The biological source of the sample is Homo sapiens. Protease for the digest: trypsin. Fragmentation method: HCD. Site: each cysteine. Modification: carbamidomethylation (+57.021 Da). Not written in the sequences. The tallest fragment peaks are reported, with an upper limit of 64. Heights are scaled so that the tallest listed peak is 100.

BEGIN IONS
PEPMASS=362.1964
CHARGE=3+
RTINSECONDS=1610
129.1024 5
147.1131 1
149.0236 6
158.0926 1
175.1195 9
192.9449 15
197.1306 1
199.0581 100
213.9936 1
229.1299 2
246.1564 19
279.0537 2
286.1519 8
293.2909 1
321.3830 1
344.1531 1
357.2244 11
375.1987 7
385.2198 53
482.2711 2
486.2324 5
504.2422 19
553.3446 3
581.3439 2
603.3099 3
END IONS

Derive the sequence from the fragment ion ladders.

Charge 3+ and m/z 362.1964 put the neutral mass of the precursor at 1083.567 Da.

Beginning at water plus a proton (19.018), read the y ions from the C-terminus:
y1 175.1195: +156.1017 = R
y2 246.1564: +71.0369 = A
y3 375.1987: +129.0423 = E
y4 504.2422: +129.0435 = E
y5 603.3099: +99.0677 = V
Mass difference, last y ion to MH+: 481.26 = a stretch of undetermined residues

b ions in order from the N-terminus, measured from a proton (1.007):
b2 286.1519: +285.1446 = a mass that would fit E + R, or V + W
b3 385.2198: +99.0679 = V
b4 482.2711: +97.0513 = P
b5 581.3439: +99.0728 = V

These steps get as far as {285.1446}VPVEEAR, leaving the gaps open.

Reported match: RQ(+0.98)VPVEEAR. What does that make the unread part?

RQ(+0.98) accounts for the 285.1446 gap (calc. 285.144).
Its calculated mass is 1083.567 Da, and the precursor gives 1083.567.

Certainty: 99%
Fragment matches: b3 385.22; y2 246.16; y4 504.24; a3 357.22; y1 175.12; b2 286.15; y3 375.20; y4-H2O 486.23; a5 553.34; y5 603.31; y2-NH3 229.13; b5 581.34; b4 482.27; y1-NH3 158.09; int. VP 197.13